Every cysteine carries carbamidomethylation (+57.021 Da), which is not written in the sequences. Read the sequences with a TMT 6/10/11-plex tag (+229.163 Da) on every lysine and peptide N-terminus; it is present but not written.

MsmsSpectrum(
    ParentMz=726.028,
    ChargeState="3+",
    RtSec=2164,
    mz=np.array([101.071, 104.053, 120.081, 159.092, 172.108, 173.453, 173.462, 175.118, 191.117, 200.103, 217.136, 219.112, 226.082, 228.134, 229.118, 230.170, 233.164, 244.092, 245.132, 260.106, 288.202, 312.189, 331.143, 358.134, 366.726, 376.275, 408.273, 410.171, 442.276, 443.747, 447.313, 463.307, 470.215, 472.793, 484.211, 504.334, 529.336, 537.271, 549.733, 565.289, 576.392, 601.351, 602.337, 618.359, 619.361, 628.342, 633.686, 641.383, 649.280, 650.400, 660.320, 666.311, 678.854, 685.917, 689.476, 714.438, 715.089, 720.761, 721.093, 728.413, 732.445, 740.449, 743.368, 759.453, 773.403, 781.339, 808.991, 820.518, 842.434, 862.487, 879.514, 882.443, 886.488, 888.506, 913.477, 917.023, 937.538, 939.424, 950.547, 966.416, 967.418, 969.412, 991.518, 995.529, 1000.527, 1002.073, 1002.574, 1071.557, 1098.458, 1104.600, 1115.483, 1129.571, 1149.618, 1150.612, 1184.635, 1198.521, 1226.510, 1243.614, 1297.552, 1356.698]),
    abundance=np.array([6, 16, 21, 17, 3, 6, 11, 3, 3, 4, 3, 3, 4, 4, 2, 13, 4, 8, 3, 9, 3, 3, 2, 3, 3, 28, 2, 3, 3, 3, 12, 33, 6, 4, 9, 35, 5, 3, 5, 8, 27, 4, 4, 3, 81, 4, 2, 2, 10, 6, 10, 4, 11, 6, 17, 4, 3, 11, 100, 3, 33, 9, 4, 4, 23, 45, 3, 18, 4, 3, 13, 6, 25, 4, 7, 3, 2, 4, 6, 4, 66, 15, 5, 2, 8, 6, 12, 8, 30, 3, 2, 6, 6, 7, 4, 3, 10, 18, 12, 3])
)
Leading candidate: FCEDWMQAFLN(+0.98)GAK 99%
Mods: deamidation on N11
Chemical formula: C93[13C]8H148N20[15N]2O27S2
Theoretical neutral mass: 2175.0535 Da
Matched intensity: 47%
Bonds covered: 12 of 13
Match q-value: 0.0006
From protein: Protein Njmu-R1 (C17orf75, Q9HAS0)
Taxon: Homo sapiens
Measured neutral mass: 2175.062 Da
Stretches of unproven order: F1-C2
Fragment matches: y1 (376.275), y2 (447.313), y3 (504.334), y4 (619.361), y5 (732.445), y5++ (366.726), y6 (879.514), y7 (950.547), b2 (537.271), b3 (666.311), b4 (781.339), b5 (967.418), b6 (1098.458), b7 (1226.510), b8 (1297.552), y4-H2O (601.351), y4-NH3 (602.337), y6-NH3 (862.487), a5 (939.424), a7 (1198.521), int QA-CO (172.108), int AF-CO (191.117), int QA (200.103), int AF (219.112), int LN(+0.98) (229.118), int N(+0.98)GA (244.092), int MQ (260.106), int MQA (331.143), immonium Q (101.071), immonium M (104.053), immonium F (120.081), immonium W (159.092), tag ion (230.170)

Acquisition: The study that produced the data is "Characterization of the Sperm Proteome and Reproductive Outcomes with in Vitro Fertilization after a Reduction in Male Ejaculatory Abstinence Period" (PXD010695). The sample material stems from Homo sapiens. Conditions of this sample: material: sperm from semen; clinical group: normal. Digested with trypsin. MS/MS on Orbitrap Fusion, fragmentation by HCD.